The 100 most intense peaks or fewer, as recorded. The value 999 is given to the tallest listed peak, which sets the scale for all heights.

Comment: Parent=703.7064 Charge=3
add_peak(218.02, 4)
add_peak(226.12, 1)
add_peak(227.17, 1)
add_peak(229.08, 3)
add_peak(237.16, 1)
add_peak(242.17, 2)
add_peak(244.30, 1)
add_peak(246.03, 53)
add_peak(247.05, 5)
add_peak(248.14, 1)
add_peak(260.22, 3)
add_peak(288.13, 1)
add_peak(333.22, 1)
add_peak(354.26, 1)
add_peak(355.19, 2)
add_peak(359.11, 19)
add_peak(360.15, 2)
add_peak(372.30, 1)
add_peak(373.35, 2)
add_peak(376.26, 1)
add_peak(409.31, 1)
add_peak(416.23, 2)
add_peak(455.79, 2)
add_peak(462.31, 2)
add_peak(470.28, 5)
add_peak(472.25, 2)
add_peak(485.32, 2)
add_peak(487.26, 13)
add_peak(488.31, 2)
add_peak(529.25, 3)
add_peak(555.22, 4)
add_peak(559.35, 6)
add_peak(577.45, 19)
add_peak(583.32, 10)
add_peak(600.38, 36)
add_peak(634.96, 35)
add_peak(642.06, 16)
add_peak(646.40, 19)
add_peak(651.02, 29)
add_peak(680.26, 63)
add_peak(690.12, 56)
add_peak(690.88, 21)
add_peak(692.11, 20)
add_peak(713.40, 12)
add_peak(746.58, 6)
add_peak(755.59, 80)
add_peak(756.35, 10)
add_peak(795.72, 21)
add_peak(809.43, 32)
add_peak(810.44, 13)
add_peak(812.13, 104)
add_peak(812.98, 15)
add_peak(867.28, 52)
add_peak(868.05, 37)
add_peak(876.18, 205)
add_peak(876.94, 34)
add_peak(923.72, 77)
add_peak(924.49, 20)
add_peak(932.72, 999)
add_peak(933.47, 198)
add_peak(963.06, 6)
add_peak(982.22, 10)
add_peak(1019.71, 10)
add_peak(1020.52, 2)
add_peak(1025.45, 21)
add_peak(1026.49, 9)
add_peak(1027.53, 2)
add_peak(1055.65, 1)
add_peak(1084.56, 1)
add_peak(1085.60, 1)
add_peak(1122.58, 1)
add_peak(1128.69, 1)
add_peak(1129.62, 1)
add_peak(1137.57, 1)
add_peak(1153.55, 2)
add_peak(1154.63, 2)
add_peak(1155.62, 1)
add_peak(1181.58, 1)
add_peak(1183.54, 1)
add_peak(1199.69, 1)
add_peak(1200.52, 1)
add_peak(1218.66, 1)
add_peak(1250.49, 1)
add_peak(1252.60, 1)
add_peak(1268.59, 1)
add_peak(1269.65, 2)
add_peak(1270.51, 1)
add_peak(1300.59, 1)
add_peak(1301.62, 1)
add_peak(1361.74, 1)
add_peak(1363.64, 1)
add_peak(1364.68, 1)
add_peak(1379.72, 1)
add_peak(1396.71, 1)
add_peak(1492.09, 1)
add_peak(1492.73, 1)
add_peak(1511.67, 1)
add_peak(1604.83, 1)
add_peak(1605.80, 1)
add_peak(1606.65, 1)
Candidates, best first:
- [Carbamyl]-AMLQLLQDKDTYSWLLK	80%
Observed mass: 2108.097 Da
Peaks accounted for: 809.43 y6, 1025.45 y8, 634.96 y10^2, 755.59 y12^2, 812.13 y13^2, 876.18 y14^2, 932.72 y15^2, 246.03 b2, 651.02 b11^2, 923.72 y15-H2O^2, 810.44 y6 13C, 1026.49 y8 13C

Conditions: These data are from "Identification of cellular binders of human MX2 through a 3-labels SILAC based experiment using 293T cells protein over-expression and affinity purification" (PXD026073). The biological source of the sample is Homo sapiens. Sample details: strain: 293T; material: cell lysate; extract: streptavidin affinity purification. Proteins were proteolysed with trypsin. Acquisition instrument: LTQ Orbitrap Velos. Fragment m/z values are accurate only to about 0.5.